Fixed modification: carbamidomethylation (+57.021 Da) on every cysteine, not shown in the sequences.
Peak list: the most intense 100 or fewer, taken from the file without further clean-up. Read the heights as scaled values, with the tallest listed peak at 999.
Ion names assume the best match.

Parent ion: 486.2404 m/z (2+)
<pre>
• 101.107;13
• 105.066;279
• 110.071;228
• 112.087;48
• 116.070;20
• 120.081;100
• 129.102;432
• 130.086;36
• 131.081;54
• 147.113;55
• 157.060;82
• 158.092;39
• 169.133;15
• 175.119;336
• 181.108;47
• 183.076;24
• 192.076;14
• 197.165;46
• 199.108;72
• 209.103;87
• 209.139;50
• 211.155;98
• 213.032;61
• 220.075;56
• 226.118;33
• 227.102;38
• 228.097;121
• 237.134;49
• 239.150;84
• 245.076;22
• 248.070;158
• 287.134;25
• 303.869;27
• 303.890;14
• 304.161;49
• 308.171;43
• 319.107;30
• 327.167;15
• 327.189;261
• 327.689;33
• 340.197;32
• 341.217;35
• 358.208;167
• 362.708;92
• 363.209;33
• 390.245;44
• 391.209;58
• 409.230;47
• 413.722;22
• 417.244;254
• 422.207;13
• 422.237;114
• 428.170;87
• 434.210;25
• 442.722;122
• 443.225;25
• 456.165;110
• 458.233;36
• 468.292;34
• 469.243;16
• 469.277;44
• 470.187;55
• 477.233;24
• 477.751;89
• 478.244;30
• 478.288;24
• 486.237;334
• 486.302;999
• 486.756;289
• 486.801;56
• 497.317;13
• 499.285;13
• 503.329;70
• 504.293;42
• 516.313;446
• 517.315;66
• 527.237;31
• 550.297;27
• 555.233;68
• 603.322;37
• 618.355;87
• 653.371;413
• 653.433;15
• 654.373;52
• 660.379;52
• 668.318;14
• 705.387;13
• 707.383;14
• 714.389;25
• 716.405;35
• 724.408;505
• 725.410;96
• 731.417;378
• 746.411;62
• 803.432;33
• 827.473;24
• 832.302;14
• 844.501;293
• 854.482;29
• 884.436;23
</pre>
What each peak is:
ion	m/z
y(6)	724.408
y(4)	516.313
y(5)	653.371
y(1)	175.119
precursor(2+)	486.237
y(5)(2+)	327.189
y(3)	417.244
imm(H)	110.071
b(2)	248.070
y(7)(2+)	442.722
b(4)	456.165
y(6) M+1	725.410
y(6)(2+)	362.708
a(4)	428.170
internal AH	209.103
b(5)	555.233
y(4) M+1	517.315
a(2)	220.075
y(5) M+1	654.373
internal HV-CO	209.139
y(2)	304.161
internal HV	237.134
imm(R-NH3)	112.087
internal AH-CO	181.108
internal AHV	308.171
y(1)-NH3	158.092
y(6)(2+) M+1	363.209
y(5)(2+) M+1	327.689
a(5)	527.237
b(3)	319.107
y(2)-NH3	287.134
y(7)-NH3(2+)	434.210
y(7)(2+) M+1	443.225
precursor-H2O(2+)	477.233
y(7)	884.436
b(6)	668.318
y(6)-NH3	707.383
y(4)-NH3	499.285
Candidate: SCAHVLER
Probability correct: 0.99
Theoretical neutral mass: 970.4654 Da | Mass error: +0.8 ppm | Matched intensity: 46% | Backbone bonds with an ion: 7 of 7 | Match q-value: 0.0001 | Protein match: ADAMTS-like protein 4 (ADAMTSL4, Q6UY14) | Taxon: Homo sapiens
Probably mixed in: KLAYRPPK (2+), giving y(1) 147.113, y(3) 341.217, y(4) 497.317, y(5) 660.379, y(6) 731.417, y(7) 844.501

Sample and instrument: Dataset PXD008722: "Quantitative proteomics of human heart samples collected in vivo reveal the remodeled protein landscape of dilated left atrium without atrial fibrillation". The sample originates from Homo sapiens. Sample conditions: material: right atrium biopsy; clinical group: mitral valve regurgitation; fraction: 3. Proteins were digested with trypsin. Instrument used: Q Exactive. Fragmentation used: HCD.